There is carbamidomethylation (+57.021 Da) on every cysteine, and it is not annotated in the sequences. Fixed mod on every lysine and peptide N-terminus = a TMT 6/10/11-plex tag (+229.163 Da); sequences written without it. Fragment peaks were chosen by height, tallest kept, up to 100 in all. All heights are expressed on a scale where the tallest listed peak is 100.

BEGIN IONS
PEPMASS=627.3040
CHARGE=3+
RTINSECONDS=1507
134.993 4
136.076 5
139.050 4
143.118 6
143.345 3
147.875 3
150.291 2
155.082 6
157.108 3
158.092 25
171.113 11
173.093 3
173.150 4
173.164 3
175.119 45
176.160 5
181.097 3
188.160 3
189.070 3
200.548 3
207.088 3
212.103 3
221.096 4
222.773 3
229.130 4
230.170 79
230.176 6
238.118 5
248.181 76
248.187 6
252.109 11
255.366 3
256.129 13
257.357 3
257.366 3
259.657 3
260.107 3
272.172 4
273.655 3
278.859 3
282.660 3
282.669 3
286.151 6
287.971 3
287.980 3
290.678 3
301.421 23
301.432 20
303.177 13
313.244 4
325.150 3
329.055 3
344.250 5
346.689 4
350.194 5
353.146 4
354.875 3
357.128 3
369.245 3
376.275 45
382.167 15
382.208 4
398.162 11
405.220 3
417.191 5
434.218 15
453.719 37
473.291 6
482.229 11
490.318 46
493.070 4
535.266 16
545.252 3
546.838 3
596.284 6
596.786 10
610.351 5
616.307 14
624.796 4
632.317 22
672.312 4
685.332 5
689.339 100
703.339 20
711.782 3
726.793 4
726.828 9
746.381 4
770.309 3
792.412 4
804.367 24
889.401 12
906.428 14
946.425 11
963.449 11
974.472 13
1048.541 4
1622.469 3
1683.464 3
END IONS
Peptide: RCSSADGLDGPTMGAR [99%]
Modified residues: only the fixed ones; Calculated monoisotopic mass: 1878.8879 Da; Intensity explained: 55%; Protein match: Disks large-associated protein 3 (Dlgap3, Q6PFD5); Location: 576-591; Protein's organism: Mus musculus; Observed mass: 1878.890 Da; Order taken from the database: R1-C2, S3-A5, G14-A15
Matched peaks:
143.118,internal GL-CO
155.082,internal GP
157.108,y1-H2O
158.092,y1-NH3
171.113,internal GL
175.119,y1
189.070,internal MG
229.130,y2-NH3
230.170,cleaved tag
238.118,internal GPT-H2O
256.129,internal GPT
260.107,internal MGA
273.655,b2++
286.151,y3-NH3
303.177,y3
417.191,y4-NH3
434.218,y4
453.719,b6++
482.229,b7++
535.266,y5
545.252,y11++
596.284,b9++
616.307,b3-NH3
624.796,b10++
632.317,y6
672.312,y7-NH3
689.339,y7
703.339,b4-NH3
804.367,y8
889.401,b6-NH3
906.428,b6
946.425,b7-NH3
963.449,b7
974.472,y10

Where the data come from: Biological source: Mus musculus. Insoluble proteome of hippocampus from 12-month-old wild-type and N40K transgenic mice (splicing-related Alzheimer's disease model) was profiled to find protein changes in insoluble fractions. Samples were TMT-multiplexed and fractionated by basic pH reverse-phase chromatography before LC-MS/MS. Recorded for this sample: run type: fraction series; material: hippocampus; time: 12 months of age; extract: RIPA-insoluble fraction (8 M urea, 2% SDS); tmt mix: wild type and N40K transgenic; fraction: 29. Proteins were cut into peptides with trypsin. Fragment spectra were generated by HCD and measured on Q Exactive HF.